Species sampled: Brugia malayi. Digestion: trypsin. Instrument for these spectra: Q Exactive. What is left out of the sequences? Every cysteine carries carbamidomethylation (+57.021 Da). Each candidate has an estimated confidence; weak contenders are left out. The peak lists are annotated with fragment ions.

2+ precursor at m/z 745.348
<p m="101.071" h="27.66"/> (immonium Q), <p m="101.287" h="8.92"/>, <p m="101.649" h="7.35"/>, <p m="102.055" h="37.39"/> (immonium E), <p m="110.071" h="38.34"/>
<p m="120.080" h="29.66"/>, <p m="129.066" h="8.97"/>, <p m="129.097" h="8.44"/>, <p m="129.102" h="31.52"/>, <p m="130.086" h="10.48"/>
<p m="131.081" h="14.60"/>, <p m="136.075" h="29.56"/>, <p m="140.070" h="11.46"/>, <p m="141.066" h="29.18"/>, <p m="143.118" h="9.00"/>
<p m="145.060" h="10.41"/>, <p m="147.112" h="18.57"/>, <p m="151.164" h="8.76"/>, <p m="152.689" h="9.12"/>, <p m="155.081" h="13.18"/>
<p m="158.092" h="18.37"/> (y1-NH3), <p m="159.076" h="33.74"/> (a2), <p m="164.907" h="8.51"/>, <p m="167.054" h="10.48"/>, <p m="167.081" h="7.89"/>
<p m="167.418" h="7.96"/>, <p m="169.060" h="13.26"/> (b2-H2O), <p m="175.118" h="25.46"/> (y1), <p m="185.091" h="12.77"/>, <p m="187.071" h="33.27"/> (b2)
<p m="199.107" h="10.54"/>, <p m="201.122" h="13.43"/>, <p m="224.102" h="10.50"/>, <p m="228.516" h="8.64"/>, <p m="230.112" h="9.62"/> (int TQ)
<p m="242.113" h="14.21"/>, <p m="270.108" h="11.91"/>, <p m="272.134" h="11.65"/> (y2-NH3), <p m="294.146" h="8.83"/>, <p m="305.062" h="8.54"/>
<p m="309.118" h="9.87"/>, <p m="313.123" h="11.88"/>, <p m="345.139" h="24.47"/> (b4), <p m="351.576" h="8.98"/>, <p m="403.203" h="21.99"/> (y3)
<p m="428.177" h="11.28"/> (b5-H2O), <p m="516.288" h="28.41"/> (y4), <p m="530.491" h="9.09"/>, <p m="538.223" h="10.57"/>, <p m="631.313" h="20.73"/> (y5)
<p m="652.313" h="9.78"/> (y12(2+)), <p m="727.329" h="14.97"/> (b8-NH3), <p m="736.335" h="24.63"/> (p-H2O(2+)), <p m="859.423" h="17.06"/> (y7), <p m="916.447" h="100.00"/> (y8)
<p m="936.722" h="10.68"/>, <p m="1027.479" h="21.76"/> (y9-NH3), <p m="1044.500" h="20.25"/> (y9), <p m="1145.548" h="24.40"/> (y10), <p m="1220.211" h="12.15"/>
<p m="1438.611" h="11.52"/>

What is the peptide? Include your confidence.
GEGTTQGLDDLNNR
Conf.: confident

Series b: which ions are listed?
b2 and b4.

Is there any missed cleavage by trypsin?
None present.

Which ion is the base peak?
Peak m/z 916.447 -> y8: the last 8 residues (GLDDLNNR), charge 1+.

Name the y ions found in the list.
y1, y3, y4, y5, y7, y8, y9, y10 and y12.